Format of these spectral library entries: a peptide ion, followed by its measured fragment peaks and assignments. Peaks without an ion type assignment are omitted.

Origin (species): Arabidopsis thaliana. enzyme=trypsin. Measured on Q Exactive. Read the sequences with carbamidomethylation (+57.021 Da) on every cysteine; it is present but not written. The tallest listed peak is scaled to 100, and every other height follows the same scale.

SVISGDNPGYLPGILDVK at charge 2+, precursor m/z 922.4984
474.292:8 y4
496.280:12 int. PGILD
559.271:3 b6
586.349:7 y11(2+)
595.350:4 int. PGILDV
644.407:4 y6
655.304:3 b7-H2O
723.446:4 y7-H2O
741.455:88 y7
854.544:27 y8
972.444:3 b10-H2O
990.457:4 b10
1017.612:8 y9
1074.624:15 y10
1171.678:100 y11
1285.724:15 y12
1400.742:9 y13
1457.773:17 y14
1544.807:31 y15
Estimated confidence: 99%

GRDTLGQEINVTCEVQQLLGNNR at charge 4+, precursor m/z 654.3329
429.206:10 b8(2+)
460.228:61 y4
490.196:8 int. VTCE
543.291:19 b5
573.312:76 y5
592.313:17 b11(2+)
600.313:12 b6
686.397:44 y6
728.377:34 b7
787.375:8 b14(2+)
797.433:12 y7-NH3
814.456:50 y7
829.419:27 a8
857.415:100 b8
925.491:16 y8-NH3
942.517:50 y8
970.496:25 b9
1041.587:21 y9
1084.543:31 b10
1153.604:8 y10-NH3
1155.616:9 a11
1170.629:19 y10
1183.616:24 b11
1284.656:12 b12
1330.662:16 y11
1431.708:26 y12
1573.729:8 b14
Estimated confidence: 99%